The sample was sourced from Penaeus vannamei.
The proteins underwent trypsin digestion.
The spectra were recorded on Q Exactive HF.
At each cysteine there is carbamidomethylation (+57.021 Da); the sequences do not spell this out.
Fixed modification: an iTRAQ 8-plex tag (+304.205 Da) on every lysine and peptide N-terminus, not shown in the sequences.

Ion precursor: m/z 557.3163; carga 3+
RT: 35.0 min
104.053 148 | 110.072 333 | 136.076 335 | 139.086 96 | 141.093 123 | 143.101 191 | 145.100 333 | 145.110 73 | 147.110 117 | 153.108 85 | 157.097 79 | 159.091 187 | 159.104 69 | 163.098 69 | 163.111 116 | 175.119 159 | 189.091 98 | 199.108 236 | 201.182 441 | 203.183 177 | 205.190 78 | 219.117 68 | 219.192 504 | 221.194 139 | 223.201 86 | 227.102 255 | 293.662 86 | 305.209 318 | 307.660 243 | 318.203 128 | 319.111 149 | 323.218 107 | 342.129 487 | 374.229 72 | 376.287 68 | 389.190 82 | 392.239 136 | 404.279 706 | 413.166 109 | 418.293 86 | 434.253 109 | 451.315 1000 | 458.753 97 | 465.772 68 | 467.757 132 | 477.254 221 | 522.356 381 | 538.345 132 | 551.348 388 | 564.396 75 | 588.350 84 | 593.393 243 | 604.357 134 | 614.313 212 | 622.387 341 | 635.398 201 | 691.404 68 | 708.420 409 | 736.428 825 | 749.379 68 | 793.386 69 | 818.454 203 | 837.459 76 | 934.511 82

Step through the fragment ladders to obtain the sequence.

The 3+ precursor at m/z 557.3163 corresponds to a neutral mass of 1668.927 Da.

For the y series, read from the C-terminus and start from water plus a proton (19.018):
y1 451.315: +432.297 = K(+304.21)
y2 522.356: +71.041 = A
y3 593.393: +71.037 = A
y4 708.420: +115.027 = D
y5 837.459: +129.039 = E
y6 934.511: +97.052 = P
Remaining mass between the last y ion and MH+: 735.42 = an open gap

With a proton (1.007) as the starting point, the b ladder from the N-terminus reads:
b1 404.279: +403.272 = V with the terminal +304.21
b2 551.348: +147.069 = F
b3 622.387: +71.039 = A
b4 736.428: +114.041 = N

The peptide VFANPEDAAK is the match, with a theoretical mass of 1668.930 Da.

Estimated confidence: confident
Fragment annotation: 451.315 = y1, 736.428 = b4, 404.279 = b1, 342.129 = PED internal, 708.420 = y4, 551.348 = b2, 522.356 = y2, 622.387 = b3, 593.393 = y3, 467.757 = y6++, 413.166 = PEDA internal, 458.753 = y6-H2O++, 934.511 = y6, 837.459 = y5, 691.404 = y4-NH3, 376.287 = a1